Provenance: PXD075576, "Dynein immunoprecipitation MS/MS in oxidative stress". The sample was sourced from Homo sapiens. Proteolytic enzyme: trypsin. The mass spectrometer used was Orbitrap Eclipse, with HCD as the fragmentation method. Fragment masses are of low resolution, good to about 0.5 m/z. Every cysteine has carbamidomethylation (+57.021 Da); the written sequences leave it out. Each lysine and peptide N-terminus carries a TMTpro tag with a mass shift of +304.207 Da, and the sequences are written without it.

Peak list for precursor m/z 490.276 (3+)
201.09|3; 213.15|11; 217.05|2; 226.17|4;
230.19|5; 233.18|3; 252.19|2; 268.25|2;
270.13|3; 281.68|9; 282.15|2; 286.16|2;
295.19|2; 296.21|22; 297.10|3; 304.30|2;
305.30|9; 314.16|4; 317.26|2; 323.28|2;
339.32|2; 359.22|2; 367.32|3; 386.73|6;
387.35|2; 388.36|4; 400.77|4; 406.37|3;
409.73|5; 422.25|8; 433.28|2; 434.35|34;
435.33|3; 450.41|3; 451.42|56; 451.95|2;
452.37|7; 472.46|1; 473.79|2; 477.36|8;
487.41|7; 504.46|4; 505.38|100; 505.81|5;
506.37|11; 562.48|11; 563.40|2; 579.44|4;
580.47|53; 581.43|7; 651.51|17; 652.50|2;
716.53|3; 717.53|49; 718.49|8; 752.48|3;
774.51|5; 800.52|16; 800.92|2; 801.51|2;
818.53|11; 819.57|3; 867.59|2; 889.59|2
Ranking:
- EAPDTAEK (confidence 0.99)
Modified residues: only the fixed ones
Chemical formula: C51[13C]14H107N11[15N]4O22
Monoisotopic mass: 1467.8066 Da
Intensity explained: 68%
Bonds covered: 6 of 7
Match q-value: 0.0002
Residues whose order the peaks leave open: E1-A2
Explained peaks:
201.09|3 [none]; 213.15|11 [none]; 217.05|2 [none]; 226.17|4 [none];
230.19|5 [none]; 233.18|3 [none]; 252.19|2 [none]; 268.25|2 [none];
270.13|3 [none]; 281.68|9 [none]; 282.15|2 [none]; 286.16|2 [none];
295.19|2 [none]; 296.21|22 [none]; 297.10|3 [none]; 304.30|2 [none];
305.30|9 [none]; 314.16|4 [none]; 317.26|2 [none]; 323.28|2 [none];
339.32|2 [none]; 359.22|2 [none]; 367.32|3 [none]; 386.73|6 [none];
387.35|2 [none]; 388.36|4 [none]; 400.77|4 [none]; 406.37|3 [a1];
409.73|5 [none]; 422.25|8 [none]; 433.28|2 [none]; 434.35|34 [b1 or y5++];
435.33|3 [none]; 450.41|3 [none]; 451.42|56 [y1]; 451.95|2 [none];
452.37|7 [none]; 472.46|1 [none]; 473.79|2 [none]; 477.36|8 [a2];
487.41|7 [b2-H2O]; 504.46|4 [none]; 505.38|100 [b2]; 505.81|5 [none];
506.37|11 [none]; 562.48|11 [y2-H2O]; 563.40|2 [y2-H2O iso1]; 579.44|4 [none];
580.47|53 [y2]; 581.43|7 [y2 iso1]; 651.51|17 [y3]; 652.50|2 [y3 iso1];
716.53|3 [none]; 717.53|49 [b4]; 718.49|8 [b4 iso1]; 752.48|3 [y4];
774.51|5 [none]; 800.52|16 [b5-H2O]; 800.92|2 [none]; 801.51|2 [none];
818.53|11 [b5]; 819.57|3 [b5 iso1]; 867.59|2 [y5]; 889.59|2 [b6]